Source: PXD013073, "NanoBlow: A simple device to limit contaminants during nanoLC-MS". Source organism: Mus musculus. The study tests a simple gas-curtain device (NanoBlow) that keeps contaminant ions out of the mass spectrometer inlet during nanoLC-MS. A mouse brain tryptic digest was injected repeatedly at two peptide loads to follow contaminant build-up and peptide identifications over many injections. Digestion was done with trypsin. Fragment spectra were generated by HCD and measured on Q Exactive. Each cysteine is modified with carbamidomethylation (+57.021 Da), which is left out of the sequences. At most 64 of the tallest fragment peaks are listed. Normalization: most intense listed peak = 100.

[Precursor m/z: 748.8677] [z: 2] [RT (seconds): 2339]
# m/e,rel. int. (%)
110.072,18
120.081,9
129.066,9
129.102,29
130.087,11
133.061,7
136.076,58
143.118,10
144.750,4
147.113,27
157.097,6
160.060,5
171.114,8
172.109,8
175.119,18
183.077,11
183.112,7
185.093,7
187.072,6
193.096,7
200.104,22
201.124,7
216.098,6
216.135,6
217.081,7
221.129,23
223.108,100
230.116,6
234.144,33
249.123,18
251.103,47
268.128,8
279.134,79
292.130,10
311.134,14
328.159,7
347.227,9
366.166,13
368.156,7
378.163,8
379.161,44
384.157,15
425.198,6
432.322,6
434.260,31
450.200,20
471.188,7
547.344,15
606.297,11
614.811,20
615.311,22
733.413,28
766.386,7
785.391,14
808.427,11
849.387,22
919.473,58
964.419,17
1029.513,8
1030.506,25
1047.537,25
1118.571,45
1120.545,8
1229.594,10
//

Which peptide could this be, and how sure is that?
* SYQAQGEGEISLSK [99%]

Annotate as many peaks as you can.
129.102 (y1-18) | 130.087 (y1-17) | 136.076 (immonium Y) | 147.113 (y1) | 172.109 (int. QA-28) | 183.112 (int. IS-18) | 187.072 (int. GE) | 200.104 (int. QA) | 201.124 (int. IS) | 216.135 (y2-18) | 223.108 (a2) | 234.144 (y2) | 251.103 (b2) | 292.130 (int. YQ) | 328.159 (int. QAQ) | 347.227 (y3) | 379.161 (b3) | 434.260 (y4) | 450.200 (b4) | 547.344 (y5) | 614.811 (y12-18^2) | 615.311 (y12-17^2) | 733.413 (y7) | 919.473 (y9) | 1029.513 (y10-18) | 1030.506 (y10-17) | 1047.537 (y10) | 1118.571 (y11) | 1229.594 (y12-17)

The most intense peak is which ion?
m/z 223.108 is due to a2, that is, the first 2 residues (SY), charge 1+, minus CO.

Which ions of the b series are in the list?
b2, b3 and b4.

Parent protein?
SH3 and multiple ankyrin repeat domains protein 1 (Shank1, D3YZU1), residues 564 to 577.